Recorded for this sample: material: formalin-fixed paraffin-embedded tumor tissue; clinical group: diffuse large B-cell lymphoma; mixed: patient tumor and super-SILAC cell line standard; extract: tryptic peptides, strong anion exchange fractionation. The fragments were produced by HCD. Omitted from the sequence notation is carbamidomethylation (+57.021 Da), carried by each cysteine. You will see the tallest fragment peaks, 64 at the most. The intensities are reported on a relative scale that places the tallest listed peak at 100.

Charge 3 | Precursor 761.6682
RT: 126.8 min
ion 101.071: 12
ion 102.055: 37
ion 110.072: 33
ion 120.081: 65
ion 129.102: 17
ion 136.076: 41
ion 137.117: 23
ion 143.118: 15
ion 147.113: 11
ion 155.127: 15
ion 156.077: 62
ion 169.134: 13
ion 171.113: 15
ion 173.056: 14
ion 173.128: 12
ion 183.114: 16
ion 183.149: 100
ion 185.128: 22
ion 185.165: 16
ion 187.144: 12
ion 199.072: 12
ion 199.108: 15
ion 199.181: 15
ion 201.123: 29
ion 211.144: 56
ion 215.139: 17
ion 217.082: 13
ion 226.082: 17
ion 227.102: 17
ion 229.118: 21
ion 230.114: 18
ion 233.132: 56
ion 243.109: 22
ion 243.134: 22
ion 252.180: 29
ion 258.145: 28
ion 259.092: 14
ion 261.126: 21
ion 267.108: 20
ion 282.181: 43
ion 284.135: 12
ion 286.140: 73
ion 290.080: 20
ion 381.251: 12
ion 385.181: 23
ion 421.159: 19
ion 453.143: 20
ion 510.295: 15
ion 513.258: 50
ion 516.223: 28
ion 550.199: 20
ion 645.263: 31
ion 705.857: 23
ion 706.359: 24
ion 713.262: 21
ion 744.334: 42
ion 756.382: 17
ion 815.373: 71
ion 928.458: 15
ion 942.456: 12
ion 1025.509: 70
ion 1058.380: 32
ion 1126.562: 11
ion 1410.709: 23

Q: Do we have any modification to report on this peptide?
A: Affirmative: oxidation on M1.

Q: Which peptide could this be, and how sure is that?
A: M[+15.9949]ICEYSEEVTPIAVEMTQH
How sure: almost certain, 99%

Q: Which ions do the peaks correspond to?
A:
101.071 → imm. Q
102.055 → imm. E
110.072 → imm. H
136.076 → imm. Y
156.077 → y1
233.132 → a2
261.126 → b2
267.108 → y2-NH3
282.181 → internal PIA
284.135 → y2
381.251 → internal PIAV
385.181 → y3
421.159 → b3
453.143 → internal CEY
510.295 → internal PIAVE
513.258 → y9++
516.223 → y4
550.199 → b4
645.263 → y5
713.262 → b5
744.334 → y6
815.373 → y7
928.458 → y8
1025.509 → y9
1058.380 → b8
1126.562 → y10

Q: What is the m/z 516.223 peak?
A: For m/z 516.223, the assignment is y4: the last 4 residues (MTQH), charge 1+.